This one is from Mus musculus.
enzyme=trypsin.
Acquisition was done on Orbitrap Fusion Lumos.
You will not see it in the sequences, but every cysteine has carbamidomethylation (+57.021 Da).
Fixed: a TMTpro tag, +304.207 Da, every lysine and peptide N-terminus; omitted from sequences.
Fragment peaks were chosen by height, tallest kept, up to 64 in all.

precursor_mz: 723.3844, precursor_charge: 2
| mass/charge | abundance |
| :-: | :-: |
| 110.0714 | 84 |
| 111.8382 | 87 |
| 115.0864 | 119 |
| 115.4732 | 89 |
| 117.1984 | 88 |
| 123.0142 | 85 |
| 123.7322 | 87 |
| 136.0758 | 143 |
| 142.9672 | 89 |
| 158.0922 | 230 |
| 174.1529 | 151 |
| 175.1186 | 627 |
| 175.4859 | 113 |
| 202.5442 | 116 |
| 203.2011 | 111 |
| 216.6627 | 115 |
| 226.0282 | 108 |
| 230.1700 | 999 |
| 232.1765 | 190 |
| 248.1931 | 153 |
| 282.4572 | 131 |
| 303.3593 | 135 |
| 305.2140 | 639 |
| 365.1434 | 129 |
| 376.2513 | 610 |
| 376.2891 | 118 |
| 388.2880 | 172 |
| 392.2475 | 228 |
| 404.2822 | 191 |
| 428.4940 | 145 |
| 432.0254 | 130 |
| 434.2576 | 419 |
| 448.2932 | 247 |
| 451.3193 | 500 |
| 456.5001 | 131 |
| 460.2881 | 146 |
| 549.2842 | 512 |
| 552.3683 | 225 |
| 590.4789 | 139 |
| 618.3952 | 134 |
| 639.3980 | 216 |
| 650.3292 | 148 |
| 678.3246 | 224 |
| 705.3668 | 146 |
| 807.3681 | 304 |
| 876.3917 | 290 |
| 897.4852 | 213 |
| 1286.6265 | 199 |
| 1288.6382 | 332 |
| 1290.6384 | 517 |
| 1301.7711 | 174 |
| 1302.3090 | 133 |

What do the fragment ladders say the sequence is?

The precursor, m/z 723.3844 with charge state 2+, has neutral mass 1444.754 Da.

y series, C-terminal end first, starting from the mass of water plus a proton (19.018):
y1 451.3193: +432.3015 = K(+304.21)
y2 552.3683: +101.0490 = T
y3 639.3980: +87.0297 = S
y5 897.4852: +258.0872 = a gap consistent with E + E
Delta mass, final y ion to intact peptide (MH+): 548.28 = maybe D + E, or M(+15.99) + P, after taking off the terminal +304.21; order not shown

b fragments, read from the N-terminus, starting with one proton (1.007):
b1 434.2576: +433.2503 = E with the terminal +304.21
b2 549.2842: +115.0266 = D
b3 678.3246: +129.0404 = E
b4 807.3681: +129.0435 = E
The whole peptide (MH+ - H2O) lies 620.38 above the last b ion, matching a stretch of undetermined residues

Assigned peptide EDEESTK, theoretical mass 1444.754 Da.

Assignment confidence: 99%
Fragment annotation: cleaved tag = 305.21 | b1 = 434.26 | y1 = 451.32 | b2 = 549.28 | y2 = 552.37 | y3 = 639.40 | a3 = 650.33 | b3 = 678.32 | b4 = 807.37 | b5-H2O = 876.39 | y5 = 897.49